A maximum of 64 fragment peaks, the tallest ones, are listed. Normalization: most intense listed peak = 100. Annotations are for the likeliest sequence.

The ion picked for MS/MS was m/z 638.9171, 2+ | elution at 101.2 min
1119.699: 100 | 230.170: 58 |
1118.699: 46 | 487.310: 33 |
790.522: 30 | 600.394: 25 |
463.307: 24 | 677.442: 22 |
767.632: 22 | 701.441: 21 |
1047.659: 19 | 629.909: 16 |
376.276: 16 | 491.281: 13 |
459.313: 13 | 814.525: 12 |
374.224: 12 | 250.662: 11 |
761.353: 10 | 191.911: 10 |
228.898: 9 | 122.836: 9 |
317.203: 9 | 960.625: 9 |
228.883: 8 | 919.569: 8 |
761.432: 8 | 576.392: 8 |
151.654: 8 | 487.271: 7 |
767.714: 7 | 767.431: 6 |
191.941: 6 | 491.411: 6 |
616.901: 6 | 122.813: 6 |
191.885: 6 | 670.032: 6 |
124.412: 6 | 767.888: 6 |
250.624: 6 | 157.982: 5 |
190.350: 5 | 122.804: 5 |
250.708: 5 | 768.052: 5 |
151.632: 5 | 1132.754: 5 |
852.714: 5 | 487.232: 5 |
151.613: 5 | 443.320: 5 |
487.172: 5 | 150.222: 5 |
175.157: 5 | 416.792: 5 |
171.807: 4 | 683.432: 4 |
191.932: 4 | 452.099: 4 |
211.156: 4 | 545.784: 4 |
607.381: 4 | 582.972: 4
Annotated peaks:
- y1 +K(+229.16), 376.276
- y2 +S, 463.307
- y3 +L, 576.392
- y4 +T, 677.442
- y5 +L, 790.522
- y7 +GI, 960.625
- b1 +(+229.16)-S, 317.203
- b2 +G, 374.224
- b3 +I, 487.310
- b4 +L, 600.394
- b5 +T, 701.441
- b6 +L, 814.525
- b5-H2O, 683.432
- a3, 459.313
- p-H2O 2+, 629.909
- intact tag, 230.170
Rank 1: (+229.16)-SGILTLSK(+229.16) (prob. 0.99)
Modified residues: a TMT 6/10/11-plex tag on the N-terminus and a TMT 6/10/11-plex tag on K8
Chemical formula: C52[13C]8H107N11[15N]2O16
Mass error: +2.2 ppm
Cleavages seen: 7 of 7
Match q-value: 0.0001
Order taken from the database: none

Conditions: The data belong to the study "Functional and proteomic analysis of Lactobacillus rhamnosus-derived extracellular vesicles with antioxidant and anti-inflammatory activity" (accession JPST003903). The material is from Lacticaseibacillus rhamnosus. Sample details: strain: BS-Pro-8 (KCTC 15876BP); material: bacterial vesicles (extracellular vesicles and cell-derived vesicles, pooled); method: TMT 6-plex, nano-LC C18, Orbitrap Exploris 480; tmt channels: extracellular vesicles and cell-derived vesicles. Peptides were produced with trypsin as the protease. MS/MS fragmentation: HCD.